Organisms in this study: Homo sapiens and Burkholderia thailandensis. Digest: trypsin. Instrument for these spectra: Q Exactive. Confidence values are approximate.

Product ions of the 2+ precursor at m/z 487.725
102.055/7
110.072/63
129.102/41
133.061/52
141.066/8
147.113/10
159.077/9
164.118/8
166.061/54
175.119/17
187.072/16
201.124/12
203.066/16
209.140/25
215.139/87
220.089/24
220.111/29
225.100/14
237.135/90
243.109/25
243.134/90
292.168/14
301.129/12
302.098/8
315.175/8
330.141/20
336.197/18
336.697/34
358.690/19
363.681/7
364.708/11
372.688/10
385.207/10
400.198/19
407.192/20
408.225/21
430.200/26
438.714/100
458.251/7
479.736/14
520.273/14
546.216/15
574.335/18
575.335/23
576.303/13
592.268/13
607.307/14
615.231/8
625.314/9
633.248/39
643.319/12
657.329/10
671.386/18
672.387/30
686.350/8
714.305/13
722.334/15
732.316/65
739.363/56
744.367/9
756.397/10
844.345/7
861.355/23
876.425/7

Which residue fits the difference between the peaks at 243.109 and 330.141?
The interval measures 87.032 and matches serine (S), residue mass 87.032.

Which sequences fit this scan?
IEVSSESHS
Estimated probability: 99%

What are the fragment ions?
243.109 (y2), 330.141 (y3), 546.216 (y5), 633.248 (y6), 732.316 (y7), 861.355 (y8), 243.134 (b2), 225.100 (y2-H2O), 615.231 (y6-H2O), 714.305 (y7-H2O), 215.139 (a2), 102.055 (imm(E)), 110.072 (imm(H))

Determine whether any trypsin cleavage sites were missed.
The peptide contains none.

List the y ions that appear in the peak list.
y2, y3, y5, y6, y7 and y8.

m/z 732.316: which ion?
The m/z 732.316 peak is y7, meaning the last 7 residues (VSSESHS), charge 1+.